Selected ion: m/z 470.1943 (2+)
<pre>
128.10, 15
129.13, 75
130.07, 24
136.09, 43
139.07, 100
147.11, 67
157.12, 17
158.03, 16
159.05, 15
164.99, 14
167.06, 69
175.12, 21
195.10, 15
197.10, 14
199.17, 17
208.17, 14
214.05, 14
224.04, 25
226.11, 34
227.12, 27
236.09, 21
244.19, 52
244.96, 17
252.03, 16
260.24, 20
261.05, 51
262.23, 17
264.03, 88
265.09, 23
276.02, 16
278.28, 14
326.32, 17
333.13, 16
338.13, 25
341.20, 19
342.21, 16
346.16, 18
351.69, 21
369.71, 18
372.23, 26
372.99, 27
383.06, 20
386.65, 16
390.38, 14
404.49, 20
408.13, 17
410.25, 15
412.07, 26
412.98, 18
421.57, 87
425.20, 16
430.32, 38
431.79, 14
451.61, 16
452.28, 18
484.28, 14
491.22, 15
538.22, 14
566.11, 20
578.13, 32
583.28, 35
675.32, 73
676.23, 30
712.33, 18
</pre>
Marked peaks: y(1)-18 (129.13); y(1) (147.11); b(2)-98 (167.06); y(2) (261.05); b(3)-98 (264.03); b(2) (265.09); y(6)^2 (338.13); y(3)-18 (372.23); y(7)^2 (386.65); precursor-98^2 (421.57); b(5)-98 (452.28); y(4) (491.22); y(5) (578.13); y(6) (675.32); y(6)+i (676.23)
Best hit: S[+79.9663]PPSTENK (0.99)
Modifications: phosphorylation on S1
Elemental formula: C35H59N10O18P
Intensity explained: 40%
Bonds covered: 6 of 7
Source protein: UPF0547 protein C16orf87 homolog (Q9CR55)
Protein positions: 50-57
Organism: Mus musculus
Order not fixed by the main ion series: T5-E6

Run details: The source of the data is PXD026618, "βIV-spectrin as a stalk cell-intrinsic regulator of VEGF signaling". Sample organism: Mus musculus. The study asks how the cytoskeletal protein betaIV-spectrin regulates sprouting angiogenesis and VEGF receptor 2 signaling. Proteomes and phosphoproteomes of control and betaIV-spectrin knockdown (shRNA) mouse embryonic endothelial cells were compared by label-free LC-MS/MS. Conditions of this sample: material: endothelial cells; extract: phosphopeptide enrichment, TiO2. Which instrument? Orbitrap Fusion Lumos. Fragments were measured at unit resolution, so match them within 0.5 m/z.